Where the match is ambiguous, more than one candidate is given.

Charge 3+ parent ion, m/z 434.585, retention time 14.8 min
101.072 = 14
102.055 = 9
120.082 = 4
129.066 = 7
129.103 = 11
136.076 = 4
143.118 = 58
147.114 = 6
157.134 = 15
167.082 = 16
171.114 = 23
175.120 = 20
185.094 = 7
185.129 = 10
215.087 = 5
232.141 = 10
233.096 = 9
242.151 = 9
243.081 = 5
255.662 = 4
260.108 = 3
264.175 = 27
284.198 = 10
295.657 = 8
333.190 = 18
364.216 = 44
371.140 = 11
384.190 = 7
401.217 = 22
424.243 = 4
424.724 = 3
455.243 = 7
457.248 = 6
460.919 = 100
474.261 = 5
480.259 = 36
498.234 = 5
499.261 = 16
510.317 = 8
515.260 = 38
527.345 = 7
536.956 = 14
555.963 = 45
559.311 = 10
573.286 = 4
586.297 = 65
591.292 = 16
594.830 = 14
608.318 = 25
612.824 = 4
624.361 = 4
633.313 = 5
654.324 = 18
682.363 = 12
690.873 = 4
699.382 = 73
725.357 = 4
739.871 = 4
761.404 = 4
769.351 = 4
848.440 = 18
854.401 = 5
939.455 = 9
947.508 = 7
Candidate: LAGLVSKEEVEK
Confidence: 45%
Alternatives: LAGIVSKEEVEK 45%
Precursor neutral mass: 1300.733 Da
Annotation for the first candidate: 848.440: y7; 157.134: a2; 594.830: y11^2; 129.103: y1-H2O; 185.129: b2; 559.311: y10^2; 242.151: b3; 102.055: imm(E); 947.508: y8; 147.114: y1; 474.261: y8^2; 633.313: y5; 761.404: y6; 424.724: y7^2
Probably co-isolated: GILANPER, charge 2, m/z 435.25; its peaks: 171.114: b2; 175.120: y1; 284.198: b3; 401.217: y3; 515.260: y4; 586.297: y5; 699.382: y6

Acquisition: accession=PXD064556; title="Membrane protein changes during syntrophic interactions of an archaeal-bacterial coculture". The study covers Nitratidesulfovibrio vulgaris str. Hildenborough and Methanococcus maripaludis S2. Sample details: material: whole cells; medium: CCMA medium, anaerobic, 37 °C; time: stationary phase. Peptides were produced with trypsin as the protease. Recorded with HCD fragmentation (instrument: Orbitrap Exploris 480).